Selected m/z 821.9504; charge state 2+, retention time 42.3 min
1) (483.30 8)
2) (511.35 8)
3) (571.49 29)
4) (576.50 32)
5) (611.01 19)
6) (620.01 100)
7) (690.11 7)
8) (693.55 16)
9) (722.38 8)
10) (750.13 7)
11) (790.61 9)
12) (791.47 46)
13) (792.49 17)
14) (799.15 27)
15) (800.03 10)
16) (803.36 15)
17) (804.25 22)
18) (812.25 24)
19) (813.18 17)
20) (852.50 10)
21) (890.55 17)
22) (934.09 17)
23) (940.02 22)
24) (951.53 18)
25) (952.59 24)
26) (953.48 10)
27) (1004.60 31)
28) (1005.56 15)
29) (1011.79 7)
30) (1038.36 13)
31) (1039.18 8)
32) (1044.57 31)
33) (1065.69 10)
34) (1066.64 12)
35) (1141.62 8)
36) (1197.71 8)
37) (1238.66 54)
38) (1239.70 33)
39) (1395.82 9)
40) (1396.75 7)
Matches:
* GSLFPHNVPLYAVTK (prob. 99%)
Modified residues: none
Precursor mass error: -1.0 ppm
Matched intensity: 58%
Backbone bonds with an ion: 8 of 14
Taxon: Trypanosoma brucei
Fragment matches: 620.01 y11²⁺; 1238.66 y11; 791.47 y7; 1239.70 y11 M+1; 1044.57 b10-H2O; 1004.60 y9; 571.49 y10²⁺; 611.01 y11-H2O²⁺; 792.49 y7 M+1; 890.55 y8; 693.55 y12²⁺; 1005.56 y9 M+1; 852.50 b8; 1395.82 b13; 1141.62 y10; 1197.71 a11; 750.13 y13²⁺; 1396.75 b13 M+1

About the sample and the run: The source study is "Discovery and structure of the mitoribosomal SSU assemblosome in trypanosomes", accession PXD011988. Sample origin: Trypanosoma brucei brucei TREU927. Recorded for this sample: strain: TREU927; material: affinity-purified mitoribosomal small subunit assembly intermediate. Protein digestion was performed with trypsin. The measurements were made on LTQ Orbitrap Elite. Expect fragment mass errors of up to 0.5 m/z.